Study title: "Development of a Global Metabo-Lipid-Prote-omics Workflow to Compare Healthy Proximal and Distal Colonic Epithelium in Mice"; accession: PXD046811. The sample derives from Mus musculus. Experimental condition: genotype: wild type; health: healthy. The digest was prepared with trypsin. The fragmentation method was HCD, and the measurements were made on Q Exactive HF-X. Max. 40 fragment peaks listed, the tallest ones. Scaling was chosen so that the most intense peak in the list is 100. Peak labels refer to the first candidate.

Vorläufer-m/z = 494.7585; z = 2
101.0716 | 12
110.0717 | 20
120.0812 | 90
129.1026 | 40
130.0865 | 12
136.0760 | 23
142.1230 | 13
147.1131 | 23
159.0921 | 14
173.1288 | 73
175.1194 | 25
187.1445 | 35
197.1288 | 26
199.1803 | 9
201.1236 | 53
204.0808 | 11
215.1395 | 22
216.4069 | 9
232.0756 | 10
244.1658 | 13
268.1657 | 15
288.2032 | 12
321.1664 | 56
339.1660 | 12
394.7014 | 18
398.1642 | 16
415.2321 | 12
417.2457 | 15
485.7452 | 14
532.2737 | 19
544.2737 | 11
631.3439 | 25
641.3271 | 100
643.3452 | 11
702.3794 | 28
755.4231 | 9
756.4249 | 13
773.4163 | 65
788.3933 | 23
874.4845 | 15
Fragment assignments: y6+ 641.3271, Imm-F 120.0812, a2+ 173.1288, y6++ 321.1664, b2+ 201.1236, y1-H2O+ 129.1026, y1+ 147.1131, y7+ 788.3933, y7++ 394.7014, y2+ 244.1658, y1-NH3+ 130.0865, y4+ 415.2321, y5+ 544.2737
Interpretation: SLFPEGNPK [99%]
Modified residues: none
Elemental formula: C45H69N11O14
Theoretical neutral mass: 987.5025 Da
Precursor error: -0.1 ppm
Protein match: Unconventional myosin-Ia (Myo1a, O88329)
Position in protein: 545-553
Protein's organism: Mus musculus
Observed mass: 987.502 Da
Order not fixed by the main ion series: S1-L2, G6-N7
Further peaks fit a co-eluting peptide: LTAAVDELR, 2+, precursor 494.28. Ions: y1+ 175.1194, b2+ 215.1395, y2+ 288.2032, y3+ 417.2457, y4+ 532.2737, y5+ 631.3439, y6+ 702.3794, y7+ 773.4163